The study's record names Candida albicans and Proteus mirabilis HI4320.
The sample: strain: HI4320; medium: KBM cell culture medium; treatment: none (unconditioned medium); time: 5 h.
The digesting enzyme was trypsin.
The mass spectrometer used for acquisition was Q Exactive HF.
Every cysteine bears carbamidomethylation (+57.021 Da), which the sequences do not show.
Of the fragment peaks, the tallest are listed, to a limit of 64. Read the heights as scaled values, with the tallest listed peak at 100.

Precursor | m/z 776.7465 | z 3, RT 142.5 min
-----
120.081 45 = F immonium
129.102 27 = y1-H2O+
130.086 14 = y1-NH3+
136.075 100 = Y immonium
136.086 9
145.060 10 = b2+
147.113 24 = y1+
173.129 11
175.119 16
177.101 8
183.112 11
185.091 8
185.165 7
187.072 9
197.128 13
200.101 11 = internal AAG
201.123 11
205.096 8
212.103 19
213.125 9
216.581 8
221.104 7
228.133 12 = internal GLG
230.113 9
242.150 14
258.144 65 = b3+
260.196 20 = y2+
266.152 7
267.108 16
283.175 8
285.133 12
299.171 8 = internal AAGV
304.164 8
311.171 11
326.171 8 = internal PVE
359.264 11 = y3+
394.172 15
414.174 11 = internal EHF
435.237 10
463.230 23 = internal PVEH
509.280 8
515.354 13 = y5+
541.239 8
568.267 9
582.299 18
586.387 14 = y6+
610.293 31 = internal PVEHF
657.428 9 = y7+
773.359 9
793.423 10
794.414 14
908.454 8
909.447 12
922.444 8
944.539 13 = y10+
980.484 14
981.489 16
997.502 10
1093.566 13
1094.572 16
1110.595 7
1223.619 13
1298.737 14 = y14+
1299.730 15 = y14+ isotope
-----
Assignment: SGLYPVEHFPSGLGTEAAGVVIK, 90%
Formula: C107H166N26O32
Precursor mass error: +0.7 ppm
Bonds covered: 10 of 22
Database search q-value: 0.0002
Species: Proteus mirabilis
Observed mass: 2327.218 Da